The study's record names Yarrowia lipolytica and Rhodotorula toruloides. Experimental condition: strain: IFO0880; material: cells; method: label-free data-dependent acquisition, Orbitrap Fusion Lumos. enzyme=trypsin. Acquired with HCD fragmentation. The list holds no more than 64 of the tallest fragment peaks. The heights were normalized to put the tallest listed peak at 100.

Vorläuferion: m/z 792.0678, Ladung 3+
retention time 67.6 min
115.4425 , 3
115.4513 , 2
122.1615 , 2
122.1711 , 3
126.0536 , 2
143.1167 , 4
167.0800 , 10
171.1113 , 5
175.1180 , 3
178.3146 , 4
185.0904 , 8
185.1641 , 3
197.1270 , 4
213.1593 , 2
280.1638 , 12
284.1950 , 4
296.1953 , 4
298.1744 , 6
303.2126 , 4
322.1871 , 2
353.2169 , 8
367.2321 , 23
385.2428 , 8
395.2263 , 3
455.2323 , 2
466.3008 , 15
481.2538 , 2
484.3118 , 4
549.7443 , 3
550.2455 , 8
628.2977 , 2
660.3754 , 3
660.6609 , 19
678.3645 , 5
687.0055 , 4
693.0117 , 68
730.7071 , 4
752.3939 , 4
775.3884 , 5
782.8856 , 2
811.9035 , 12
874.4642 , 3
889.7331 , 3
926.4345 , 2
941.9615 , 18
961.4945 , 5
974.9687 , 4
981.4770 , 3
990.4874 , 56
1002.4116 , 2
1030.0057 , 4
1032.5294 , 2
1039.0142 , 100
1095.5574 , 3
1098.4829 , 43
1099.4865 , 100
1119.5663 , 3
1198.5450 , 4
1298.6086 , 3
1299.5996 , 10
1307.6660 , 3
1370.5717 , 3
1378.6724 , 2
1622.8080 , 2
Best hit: PSLPPPYPFASTSASVDEIDRK (0.99)
Cleavages seen: 14 of 21 | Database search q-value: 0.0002 | Observed mass: 2373.182 Da | Order taken from the database: P1-S2, P6-Y7, P8-F9, S11-T12, E18-D20, R21-K22
Assignments: b2-H2O (167.0800), b2 (185.0904), b3-H2O (280.1638), b3 (298.1744), y2 (303.2126), a4 (367.2321), b4 (395.2263), y8 2+ (481.2538), y5 (660.3754), y19 3+ (693.0117), y20 3+ (730.7071), b7 (752.3939), y6 (775.3884), y15 2+ (811.9035), y7 (874.4642), y17 2+ (941.9615), y8 (961.4945), y18-H2O 2+ (981.4770), y18 2+ (990.4874), y19-H2O 2+ (1030.0057), y9 (1032.5294), y19 2+ (1039.0142), y20 2+ (1095.5574), y10 (1119.5663), y12 (1307.6660), y13 (1378.6724), y15 (1622.8080)